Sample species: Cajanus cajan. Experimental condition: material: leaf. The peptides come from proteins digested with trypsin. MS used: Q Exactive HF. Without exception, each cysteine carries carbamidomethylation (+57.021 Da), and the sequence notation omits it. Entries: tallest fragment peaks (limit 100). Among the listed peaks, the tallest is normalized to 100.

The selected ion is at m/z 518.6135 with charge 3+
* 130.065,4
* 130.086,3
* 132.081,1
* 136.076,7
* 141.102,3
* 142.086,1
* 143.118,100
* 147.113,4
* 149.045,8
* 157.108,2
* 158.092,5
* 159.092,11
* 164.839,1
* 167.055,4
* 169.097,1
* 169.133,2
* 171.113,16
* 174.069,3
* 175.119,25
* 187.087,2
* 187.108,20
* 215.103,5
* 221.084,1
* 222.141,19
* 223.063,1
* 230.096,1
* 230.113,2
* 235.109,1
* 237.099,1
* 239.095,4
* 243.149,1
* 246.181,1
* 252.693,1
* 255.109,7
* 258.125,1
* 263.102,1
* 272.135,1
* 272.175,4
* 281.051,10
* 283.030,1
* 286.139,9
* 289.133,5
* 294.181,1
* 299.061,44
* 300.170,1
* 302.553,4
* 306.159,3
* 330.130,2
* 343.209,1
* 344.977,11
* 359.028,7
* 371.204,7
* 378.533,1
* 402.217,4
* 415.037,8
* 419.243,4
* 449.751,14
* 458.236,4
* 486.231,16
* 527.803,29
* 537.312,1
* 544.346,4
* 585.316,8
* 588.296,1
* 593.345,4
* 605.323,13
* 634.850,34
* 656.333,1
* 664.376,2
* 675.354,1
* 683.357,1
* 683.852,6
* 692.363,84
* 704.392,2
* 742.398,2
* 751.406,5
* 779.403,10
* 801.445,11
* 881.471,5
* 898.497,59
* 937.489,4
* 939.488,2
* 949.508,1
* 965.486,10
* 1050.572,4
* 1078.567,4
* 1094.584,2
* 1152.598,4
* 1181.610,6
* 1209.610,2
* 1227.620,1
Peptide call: GIDVDRPPVWLMR
Est. probability: 99%
Elemental formula: C70H112N20O18S; Calculated monoisotopic mass: 1552.8184 Da; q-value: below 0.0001; From protein: Uroporphyrinogen decarboxylase (KK1_020018, A0A151U9D0); Position in protein: 52-64; Taxon: Cajanus cajan; Precursor neutral mass: 1552.819 Da; Order taken from the database: G1-I2
Ions assigned:
a2+ 143.118
y11++ 692.363
y7+ 898.497
y10++ 634.850
y8++ 527.803
y1+ 175.119
internal-DV-CO 187.108
b2+ 171.113
internal-DVDR 486.231
y7++ 449.751
y4+ 605.323
y6+ 801.445
immonium W 159.092
b3+ 286.139
y9++ 585.316
internal-VDR 371.204
y11-NH3++ 683.852
internal-DV 215.103
y7-NH3+ 881.471
y2-NH3+ 289.133
y1-NH3+ 158.092
y9-NH3+ 1152.598
internal-WL-CO 272.175
y3+ 419.243
internal-PPVWL 593.345
y3-NH3+ 402.217
y2+ 306.159
y5+ 704.392
internal-DVD 330.130
y1-H2O+ 157.108
internal-DR 272.135
internal-PPV 294.181
b6+ 656.333
y11-H2O++ 683.357
b9+ 949.508
internal-WL 300.170
y4-NH3+ 588.296